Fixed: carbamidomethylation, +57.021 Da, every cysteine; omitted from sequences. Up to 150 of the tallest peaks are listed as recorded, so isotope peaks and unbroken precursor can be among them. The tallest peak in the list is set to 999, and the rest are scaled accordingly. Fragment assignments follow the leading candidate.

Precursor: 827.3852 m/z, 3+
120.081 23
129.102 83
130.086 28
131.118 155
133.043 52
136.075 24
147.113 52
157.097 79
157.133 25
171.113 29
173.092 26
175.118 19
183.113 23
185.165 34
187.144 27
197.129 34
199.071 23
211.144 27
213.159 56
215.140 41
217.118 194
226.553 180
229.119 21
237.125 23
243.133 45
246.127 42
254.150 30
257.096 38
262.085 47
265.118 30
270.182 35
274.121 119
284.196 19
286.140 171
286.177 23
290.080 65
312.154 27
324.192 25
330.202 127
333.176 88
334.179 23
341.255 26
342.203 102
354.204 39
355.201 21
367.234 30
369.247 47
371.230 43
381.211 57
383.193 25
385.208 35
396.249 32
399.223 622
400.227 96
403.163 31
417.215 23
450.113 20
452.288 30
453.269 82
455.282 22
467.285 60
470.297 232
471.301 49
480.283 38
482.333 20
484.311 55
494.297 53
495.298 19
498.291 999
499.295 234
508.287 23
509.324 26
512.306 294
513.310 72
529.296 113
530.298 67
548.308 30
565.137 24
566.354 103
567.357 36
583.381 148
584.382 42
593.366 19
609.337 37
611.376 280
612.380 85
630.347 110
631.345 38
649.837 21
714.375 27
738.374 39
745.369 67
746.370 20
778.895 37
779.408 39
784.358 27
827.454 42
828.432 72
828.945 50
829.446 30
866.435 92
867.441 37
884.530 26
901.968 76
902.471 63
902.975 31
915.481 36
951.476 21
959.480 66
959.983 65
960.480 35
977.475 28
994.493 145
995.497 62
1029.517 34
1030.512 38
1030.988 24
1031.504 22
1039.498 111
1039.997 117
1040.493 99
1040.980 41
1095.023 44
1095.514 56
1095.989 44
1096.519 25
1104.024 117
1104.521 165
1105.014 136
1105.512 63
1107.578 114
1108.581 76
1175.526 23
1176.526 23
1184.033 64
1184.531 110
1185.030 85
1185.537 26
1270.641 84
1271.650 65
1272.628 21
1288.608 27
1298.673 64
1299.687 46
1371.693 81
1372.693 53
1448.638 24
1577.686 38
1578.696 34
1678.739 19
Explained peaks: 147.11 y(1), 333.18 y(3), 529.30 y(5), 630.35 y(6), 745.37 y(7), 915.48 y(9), 1029.52 y(10), 714.38 y(13)(2+), 778.90 y(14)(2+), 901.97 y(16)(2+), 959.48 y(17)(2+), 1039.50 y(18)(2+), 1104.02 y(19)(2+), 1184.03 y(20)(2+), 274.12 b(2), 403.16 b(3), 129.10 y(1)-H2O, 130.09 y(1)-NH3, 1030.99 y(18)-NH3(2+), 1095.02 y(19)-H2O(2+), 1175.53 y(20)-NH3(2+), 246.13 a(2), 120.08 Imm-F, 133.04 Imm-C(cam), 334.18 y(3) isotope, 530.30 y(5) isotope, 631.35 y(6) isotope, 746.37 y(7) isotope, 902.47 y(16)(2+) isotope, 902.98 y(16)(2+) 2nd isotope, 959.98 y(17)(2+) isotope, 960.48 y(17)(2+) 2nd isotope, 1030.51 y(10) isotope, 1040.00 y(18)(2+) isotope, 1040.49 y(18)(2+) 2nd isotope, 1104.52 y(19)(2+) isotope, 1105.01 y(19)(2+) 2nd isotope, 1105.51 y(19)(2+) 3rd isotope, 1184.53 y(20)(2+) isotope, 1185.03 y(20)(2+) 2nd isotope, 1185.54 y(20)(2+) 3rd isotope
Peptide call: ICECDFVERLENGIDTPVGEK
How sure: 99%
PTMs: only the fixed ones
Molecular formula: C104H166N28O38S2
Bond coverage: 14 of 20
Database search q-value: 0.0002
Precursor neutral mass: 2479.134 Da
Likely interfering peptide: LGITYLQQETSVFR (2+, m/z 827.94): 171.11 b(2), 175.12 y(1), 284.20 b(3), 508.29 y(4), 548.31 b(5), 609.34 y(5), 738.37 y(6), 866.44 y(7), 994.49 y(8), 1107.58 y(9), 1270.64 y(10), 1371.69 y(11)

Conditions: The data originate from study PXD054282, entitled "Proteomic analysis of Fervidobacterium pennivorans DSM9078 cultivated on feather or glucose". Species of origin: Fervidobacterium pennivorans DSM 9078. The sample: strain: DSM 9078; genome: CP003260. The protease here was trypsin. Instrument used: Orbitrap Exploris 480.